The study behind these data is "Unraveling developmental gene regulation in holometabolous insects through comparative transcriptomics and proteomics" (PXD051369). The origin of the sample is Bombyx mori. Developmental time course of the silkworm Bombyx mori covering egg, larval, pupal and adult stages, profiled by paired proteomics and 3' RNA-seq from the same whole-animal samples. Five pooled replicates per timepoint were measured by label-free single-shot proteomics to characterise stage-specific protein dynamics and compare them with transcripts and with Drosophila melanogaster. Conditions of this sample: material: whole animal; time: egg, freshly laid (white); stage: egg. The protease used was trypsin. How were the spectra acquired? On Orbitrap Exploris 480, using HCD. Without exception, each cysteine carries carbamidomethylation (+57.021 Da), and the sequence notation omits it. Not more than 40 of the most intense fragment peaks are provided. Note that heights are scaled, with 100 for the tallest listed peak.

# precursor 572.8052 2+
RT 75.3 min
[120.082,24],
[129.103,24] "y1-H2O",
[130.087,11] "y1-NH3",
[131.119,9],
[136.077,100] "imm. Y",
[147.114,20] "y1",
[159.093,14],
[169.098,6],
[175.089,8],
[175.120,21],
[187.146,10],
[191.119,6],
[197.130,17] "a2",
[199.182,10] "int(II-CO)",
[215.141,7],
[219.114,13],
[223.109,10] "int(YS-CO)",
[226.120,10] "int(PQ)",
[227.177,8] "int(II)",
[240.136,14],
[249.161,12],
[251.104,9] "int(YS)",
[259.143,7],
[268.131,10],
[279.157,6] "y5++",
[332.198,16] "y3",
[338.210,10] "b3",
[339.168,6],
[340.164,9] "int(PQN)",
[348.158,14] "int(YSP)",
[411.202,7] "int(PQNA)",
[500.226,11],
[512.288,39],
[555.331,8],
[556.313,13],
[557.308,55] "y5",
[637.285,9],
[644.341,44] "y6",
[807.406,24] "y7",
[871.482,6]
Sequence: (-17.03)-QIIYSPQNAK
Chance of being right: 0.99
Molecular formula: C52H81N13O16; Explained intensity: 62%; Backbone bonds with an ion: 5 of 9; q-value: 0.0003; Observed mass: 1143.596 Da; Residues the ladder does not order: Q1-I3, P6-Q7, N8-A9